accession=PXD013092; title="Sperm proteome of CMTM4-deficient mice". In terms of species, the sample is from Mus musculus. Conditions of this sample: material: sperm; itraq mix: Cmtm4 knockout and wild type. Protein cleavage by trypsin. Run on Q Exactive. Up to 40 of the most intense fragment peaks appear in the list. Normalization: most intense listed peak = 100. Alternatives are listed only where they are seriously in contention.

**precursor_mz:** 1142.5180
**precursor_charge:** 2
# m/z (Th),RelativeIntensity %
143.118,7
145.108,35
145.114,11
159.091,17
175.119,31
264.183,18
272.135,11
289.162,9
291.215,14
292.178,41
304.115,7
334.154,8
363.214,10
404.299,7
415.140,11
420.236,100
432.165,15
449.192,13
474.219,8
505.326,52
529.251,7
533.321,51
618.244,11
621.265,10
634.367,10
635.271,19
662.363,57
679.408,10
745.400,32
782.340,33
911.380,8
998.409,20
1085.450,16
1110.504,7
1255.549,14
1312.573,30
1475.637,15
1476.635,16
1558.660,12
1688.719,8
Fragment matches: 145.108 (whole tag) | 159.091 (immonium W) | 175.119 (y1) | 264.183 (a1) | 272.135 (y2-17) | 289.162 (y2) | 292.178 (b1) | 304.115 (int(SSE)) | 334.154 (int(FW)) | 363.214 (b2) | 420.236 (b3) | 432.165 (y3-17) | 449.192 (y3) | 505.326 (a4) | 533.321 (b4) | 618.244 (y4-17) | 634.367 (a5) | 635.271 (y4) | 662.363 (b5) | 745.400 (b6-64) | 782.340 (y5) | 911.380 (y6) | 998.409 (y7) | 1085.450 (y8) | 1255.549 (y10) | 1312.573 (y11) | 1475.637 (y12) | 1476.635 (y12 M+1)
Candidate: [+144.1021]-FAGLEM[+15.9949]YGGLSSEFWC[+57.0215]NR, probability 99%
Modifications: an iTRAQ 4-plex tag on the N-terminus, oxidation on M6 and carbamidomethylation on C16; Elemental formula: C99[13C]3H146N25[15N]O30S2; Theoretical neutral mass: 2283.0211 Da; Error: +0.2 ppm; Bonds covered: 16 of 17; Source protein: Acrosin-binding protein (Acrbp, Q3V140); Protein's organism: Mus musculus; Residues whose order the peaks leave open: G9-L10